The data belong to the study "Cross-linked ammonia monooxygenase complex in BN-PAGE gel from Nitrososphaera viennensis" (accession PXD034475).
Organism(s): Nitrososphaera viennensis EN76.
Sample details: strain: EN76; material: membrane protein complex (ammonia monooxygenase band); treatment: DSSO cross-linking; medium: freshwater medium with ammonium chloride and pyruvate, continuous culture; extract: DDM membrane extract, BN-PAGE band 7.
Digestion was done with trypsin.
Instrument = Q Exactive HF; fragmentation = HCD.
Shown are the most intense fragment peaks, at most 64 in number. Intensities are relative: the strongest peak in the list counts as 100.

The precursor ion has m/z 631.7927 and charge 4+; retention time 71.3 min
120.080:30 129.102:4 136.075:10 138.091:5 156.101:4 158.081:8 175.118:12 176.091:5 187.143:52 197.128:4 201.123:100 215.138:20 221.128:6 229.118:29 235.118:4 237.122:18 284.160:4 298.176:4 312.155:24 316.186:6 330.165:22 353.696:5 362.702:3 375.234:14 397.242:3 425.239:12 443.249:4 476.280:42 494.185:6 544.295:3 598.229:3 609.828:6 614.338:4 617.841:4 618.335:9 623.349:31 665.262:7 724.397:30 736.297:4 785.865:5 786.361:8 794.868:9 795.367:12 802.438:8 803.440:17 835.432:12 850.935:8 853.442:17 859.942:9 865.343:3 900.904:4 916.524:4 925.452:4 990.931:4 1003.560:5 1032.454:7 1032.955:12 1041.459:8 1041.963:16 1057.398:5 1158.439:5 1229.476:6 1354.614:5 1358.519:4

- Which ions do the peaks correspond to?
  imm F at 120.08; imm Y at 136.08; y1 at 175.12; internal-IT-CO at 187.14; internal-IT-H2O at 197.13; a2 at 201.12; internal-IT at 215.14; b2 at 229.12; internal-PH at 235.12; internal-TIT-H2O at 298.18; b3-H2O at 312.16; internal-TIT at 316.19; b3 at 330.17; y6-H2O^2 at 353.70; y6^2 at 362.70; y3 at 375.23; b4-H2O at 425.24; b4 at 443.25; y4 at 476.28; internal-TYND at 494.19; b5 at 544.30; y5 at 623.35; y6 at 724.40; y15-H2O^2 at 785.87; y15-NH3^2 at 786.36; y15^2 at 794.87; y15^2 M+1 at 795.37; y7-H2O at 835.43; y7 at 853.44; y18^2 at 990.93; y19-H2O^2 at 1032.45; y19-H2O^2 M+1 at 1032.96; y19^2 at 1041.46; y19^2 M+1 at 1041.96; y13 at 1354.61

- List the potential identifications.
  DITITYNDPHGDSNGAETFTSIR
Estimated probability: 99%
Other contenders: none close

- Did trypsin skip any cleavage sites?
  Zero.